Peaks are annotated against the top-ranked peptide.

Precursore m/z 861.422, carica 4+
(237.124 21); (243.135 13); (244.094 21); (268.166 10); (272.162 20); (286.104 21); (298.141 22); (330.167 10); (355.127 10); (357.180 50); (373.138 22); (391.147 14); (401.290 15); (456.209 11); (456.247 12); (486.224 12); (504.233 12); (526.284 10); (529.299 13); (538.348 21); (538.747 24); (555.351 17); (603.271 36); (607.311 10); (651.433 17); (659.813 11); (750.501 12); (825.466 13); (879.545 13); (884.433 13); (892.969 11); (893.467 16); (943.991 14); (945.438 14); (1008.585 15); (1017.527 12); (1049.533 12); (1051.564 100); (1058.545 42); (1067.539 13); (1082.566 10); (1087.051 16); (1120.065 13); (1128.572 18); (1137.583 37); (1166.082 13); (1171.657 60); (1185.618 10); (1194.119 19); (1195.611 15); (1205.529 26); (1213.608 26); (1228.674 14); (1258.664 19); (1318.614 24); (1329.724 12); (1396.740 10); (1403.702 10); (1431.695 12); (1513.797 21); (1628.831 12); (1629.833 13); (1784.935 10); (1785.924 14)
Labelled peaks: 244.094 [b2], 1213.608 [b11], 1628.831 [b16], 1067.539 [b10-NH3], 1629.833 [b16 M+1]
ID: ENVSILAEDLEGSLASSVAGPNSESM(+15.99)IFETTTK [tentative, 40%]; or HQRIHTGERPYQC(+57.02)EEC(+57.02)GRAFNDNANLIR with an M+1 precursor [doubtful, 5%]
Measured neutral mass: 3441.659 Da

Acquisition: Sample organism: Homo sapiens. The sample: strain: MDA-MB-231; material: conditioned medium (secretome); health: breast cancer; time: 48 h conditioning. Proteolytic enzyme: trypsin. These spectra were measured on Q Exactive HF.